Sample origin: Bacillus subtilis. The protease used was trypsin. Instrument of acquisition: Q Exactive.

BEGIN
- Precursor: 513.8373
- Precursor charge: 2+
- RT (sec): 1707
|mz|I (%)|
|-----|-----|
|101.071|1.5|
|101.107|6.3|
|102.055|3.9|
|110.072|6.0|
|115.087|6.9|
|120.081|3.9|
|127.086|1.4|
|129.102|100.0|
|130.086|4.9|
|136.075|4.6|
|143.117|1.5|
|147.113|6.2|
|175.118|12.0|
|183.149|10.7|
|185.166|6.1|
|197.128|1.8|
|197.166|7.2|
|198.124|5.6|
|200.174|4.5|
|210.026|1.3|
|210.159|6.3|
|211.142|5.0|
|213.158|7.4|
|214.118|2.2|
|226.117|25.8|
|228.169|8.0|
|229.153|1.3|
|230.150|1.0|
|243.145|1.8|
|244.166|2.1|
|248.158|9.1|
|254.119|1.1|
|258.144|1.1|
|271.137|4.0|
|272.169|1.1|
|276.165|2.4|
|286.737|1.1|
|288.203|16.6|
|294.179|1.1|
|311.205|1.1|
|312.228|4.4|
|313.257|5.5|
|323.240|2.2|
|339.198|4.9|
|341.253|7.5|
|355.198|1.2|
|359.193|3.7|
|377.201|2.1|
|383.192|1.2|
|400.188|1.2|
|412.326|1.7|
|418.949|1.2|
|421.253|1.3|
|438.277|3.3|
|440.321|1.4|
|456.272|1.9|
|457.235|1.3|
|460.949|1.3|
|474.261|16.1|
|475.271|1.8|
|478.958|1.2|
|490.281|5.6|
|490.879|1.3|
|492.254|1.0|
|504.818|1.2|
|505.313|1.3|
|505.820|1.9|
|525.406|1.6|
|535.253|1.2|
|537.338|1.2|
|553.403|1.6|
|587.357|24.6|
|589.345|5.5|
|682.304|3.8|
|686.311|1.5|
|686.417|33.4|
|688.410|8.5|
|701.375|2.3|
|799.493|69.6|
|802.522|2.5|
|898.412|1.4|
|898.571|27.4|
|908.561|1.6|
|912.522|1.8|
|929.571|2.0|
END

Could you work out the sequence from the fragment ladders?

With m/z 513.8373 and charge 2+, the precursor has a neutral mass of 1025.660 Da.

y-ion series, C-terminus onward, starting at 19.018 (water plus a proton):
y1 175.118: +156.100 = R
y2 288.203: +113.085 = L/I
y4 474.261: +186.058 = a gap, perhaps A + D, or E + G
y5 587.357: +113.096 = L/I
y6 686.417: +99.060 = V
y7 799.493: +113.076 = L/I
y8 898.571: +99.078 = V
Between the last y ion and the whole peptide (MH+): 128.10 = K

Starting from a proton (1.007), the b series reads from the N-terminus:
b2 228.169: +227.162 = a gap, perhaps K + V
b3 341.253: +113.084 = L/I
b4 440.321: +99.068 = V
b5 553.403: +113.082 = L/I

Putting the steps together: KVLVL[186.058]LR. This is not a full sequence. L is written for L/I.

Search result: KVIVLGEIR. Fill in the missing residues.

Gap 186.058 -> GE (186.064)
Peptide mass: 1025.660 Da (calculated).

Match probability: 99%
What each peak is: 175.118: y1, 288.203: y2, 474.261: y4, 587.357: y5, 294.179: y5++, 686.417: y6, 799.493: y7, 898.571: y8, 228.169: b2, 341.253: b3, 440.321: b4, 553.403: b5, 457.235: y4-NH3, 210.159: b2-H2O, 211.142: b2-NH3, 323.240: b3-H2O, 101.107: a1, 200.174: a2, 313.257: a3, 412.326: a4, 525.406: a5, 505.313: prec-NH3++, 185.166: int(VI-CO), 213.158: int(VI), 312.228: int(VIV), 102.055: immonium E